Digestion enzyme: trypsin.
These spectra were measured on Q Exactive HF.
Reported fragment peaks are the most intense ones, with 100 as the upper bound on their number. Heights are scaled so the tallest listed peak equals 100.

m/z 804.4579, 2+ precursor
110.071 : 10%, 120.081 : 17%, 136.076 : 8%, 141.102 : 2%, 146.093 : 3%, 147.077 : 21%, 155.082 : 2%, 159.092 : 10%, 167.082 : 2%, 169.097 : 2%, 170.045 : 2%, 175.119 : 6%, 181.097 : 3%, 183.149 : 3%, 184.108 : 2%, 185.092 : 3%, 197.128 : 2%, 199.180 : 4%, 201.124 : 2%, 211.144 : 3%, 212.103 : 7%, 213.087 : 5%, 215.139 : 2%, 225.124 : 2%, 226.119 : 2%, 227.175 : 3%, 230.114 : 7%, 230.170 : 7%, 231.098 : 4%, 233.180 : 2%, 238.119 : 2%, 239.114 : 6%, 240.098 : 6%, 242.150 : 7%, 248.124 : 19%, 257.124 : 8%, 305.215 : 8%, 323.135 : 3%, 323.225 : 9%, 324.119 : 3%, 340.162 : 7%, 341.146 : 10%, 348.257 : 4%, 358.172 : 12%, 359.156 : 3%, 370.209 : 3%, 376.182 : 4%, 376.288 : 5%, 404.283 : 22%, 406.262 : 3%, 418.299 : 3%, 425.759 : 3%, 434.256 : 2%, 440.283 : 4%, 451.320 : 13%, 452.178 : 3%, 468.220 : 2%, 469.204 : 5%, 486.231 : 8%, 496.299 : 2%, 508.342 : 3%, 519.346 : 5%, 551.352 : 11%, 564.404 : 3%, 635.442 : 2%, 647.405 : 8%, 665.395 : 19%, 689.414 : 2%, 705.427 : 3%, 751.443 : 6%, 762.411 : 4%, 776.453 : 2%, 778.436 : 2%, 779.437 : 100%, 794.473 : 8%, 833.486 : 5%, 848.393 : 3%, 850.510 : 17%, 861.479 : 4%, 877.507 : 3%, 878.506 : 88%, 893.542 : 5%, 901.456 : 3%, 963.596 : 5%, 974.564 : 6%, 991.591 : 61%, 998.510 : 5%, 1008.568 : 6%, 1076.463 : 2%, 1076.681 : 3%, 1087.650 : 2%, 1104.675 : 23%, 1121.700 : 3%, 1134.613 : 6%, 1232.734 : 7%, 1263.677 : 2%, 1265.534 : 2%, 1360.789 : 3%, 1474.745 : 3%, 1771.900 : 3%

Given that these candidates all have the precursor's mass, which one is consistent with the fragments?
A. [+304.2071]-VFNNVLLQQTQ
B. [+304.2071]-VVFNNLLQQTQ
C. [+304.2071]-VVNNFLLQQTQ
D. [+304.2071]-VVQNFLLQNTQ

[+304.2071]-VFNNVLLQQTQ (A).

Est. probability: 0.99
Ion assignments: y1 at 147.077; y2 at 248.124; y3 at 376.182; b1 at 404.283; b2 at 551.352; b3 at 665.395; b4 at 779.437; b5 at 878.506; b6 at 991.591; b7 at 1104.675; b8 at 1232.734; b9 at 1360.789; y2-H2O at 230.114; y2-NH3 at 231.098; y3-H2O at 358.172; y3-NH3 at 359.156; y4-H2O at 486.231; b4-NH3 at 762.411; b5-NH3 at 861.479; b6-NH3 at 974.564; b7-NH3 at 1087.650; a1 at 376.288; a4 at 751.443; a5 at 850.510; a6 at 963.596; a7 at 1076.681; internal-LL-CO at 199.180; internal-LL at 227.175; internal-LQ at 242.150; internal-QQ at 257.124; internal-LQQ at 370.209; F immonium at 120.081; tag ion at 305.215